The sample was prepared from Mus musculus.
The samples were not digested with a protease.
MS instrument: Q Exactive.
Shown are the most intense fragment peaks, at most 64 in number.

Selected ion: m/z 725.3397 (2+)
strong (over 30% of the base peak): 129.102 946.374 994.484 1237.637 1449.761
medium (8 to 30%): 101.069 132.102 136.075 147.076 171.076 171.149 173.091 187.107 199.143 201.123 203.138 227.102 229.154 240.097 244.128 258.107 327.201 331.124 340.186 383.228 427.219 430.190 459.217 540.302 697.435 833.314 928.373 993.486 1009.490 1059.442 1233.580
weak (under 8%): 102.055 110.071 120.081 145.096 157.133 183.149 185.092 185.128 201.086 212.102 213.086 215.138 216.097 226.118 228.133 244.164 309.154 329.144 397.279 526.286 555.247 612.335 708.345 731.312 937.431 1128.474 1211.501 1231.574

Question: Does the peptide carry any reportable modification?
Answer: Yes; acetylation on the N-terminus.

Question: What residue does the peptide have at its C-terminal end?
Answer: L/I (leucine or isoleucine).

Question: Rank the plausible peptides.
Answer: (+42.01)-ASGADSKGDDLSTAI (99%)

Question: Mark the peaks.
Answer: b10 = 946.37, b3 = 258.11, y2 = 203.14, b3-H2O = 240.10, a2 = 173.09, internal SGAD = 331.12, y1 = 132.10, y13-H2O = 1231.57, b12-H2O = 1128.47, b4 = 329.14, b2 = 201.09, internal SGA = 216.10, y2-H2O = 185.13

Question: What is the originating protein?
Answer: Transitional endoplasmic reticulum ATPase (Vcp, Q01853), residues 2 to 16.